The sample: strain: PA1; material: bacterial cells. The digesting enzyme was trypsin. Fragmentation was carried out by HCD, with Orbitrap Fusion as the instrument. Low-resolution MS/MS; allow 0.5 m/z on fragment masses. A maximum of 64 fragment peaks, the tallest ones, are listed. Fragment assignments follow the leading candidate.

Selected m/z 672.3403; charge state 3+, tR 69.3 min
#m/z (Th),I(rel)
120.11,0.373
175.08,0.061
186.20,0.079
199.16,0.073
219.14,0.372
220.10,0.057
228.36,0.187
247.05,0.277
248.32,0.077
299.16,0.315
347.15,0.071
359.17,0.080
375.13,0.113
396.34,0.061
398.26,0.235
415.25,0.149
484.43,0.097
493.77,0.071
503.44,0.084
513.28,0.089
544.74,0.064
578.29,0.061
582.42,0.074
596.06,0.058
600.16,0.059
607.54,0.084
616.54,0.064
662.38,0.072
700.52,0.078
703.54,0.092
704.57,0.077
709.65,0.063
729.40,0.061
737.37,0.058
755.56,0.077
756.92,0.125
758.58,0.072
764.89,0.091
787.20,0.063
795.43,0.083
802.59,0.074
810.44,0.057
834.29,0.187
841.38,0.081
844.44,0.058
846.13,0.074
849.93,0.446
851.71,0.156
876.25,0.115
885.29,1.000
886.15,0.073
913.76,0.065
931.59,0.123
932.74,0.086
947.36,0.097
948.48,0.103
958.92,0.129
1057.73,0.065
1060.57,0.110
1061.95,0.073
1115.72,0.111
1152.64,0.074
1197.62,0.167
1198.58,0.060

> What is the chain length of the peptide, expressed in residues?
19 residues.

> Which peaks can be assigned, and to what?
ion	m/z
y1	175.08
y5	503.44
y7	703.54
y8	802.59
y9	931.59
y10	1060.57
y11	1197.62
y13++	700.52
y17++	885.29
y18++	958.92
b2	247.05
b4	375.13
b6	616.54
b11++	607.54
b14++	756.92
y17-H2O++	876.25
a2	219.14
imm. F	120.11
y9 13C	932.74
y11 13C	1198.58

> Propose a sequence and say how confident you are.
VFAGLQAMHEEVEATGLGR
Confidence in the match: very strong
Lower-ranked matches: none close

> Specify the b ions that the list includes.
b2, b4, b6, b11 and b14.

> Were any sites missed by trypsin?
None present.

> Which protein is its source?
Glucans biosynthesis glucosyltransferase H (TK0001_1867, A0A2N9AMA7), residues 155 to 173 (other genes whose proteins hold it: 1).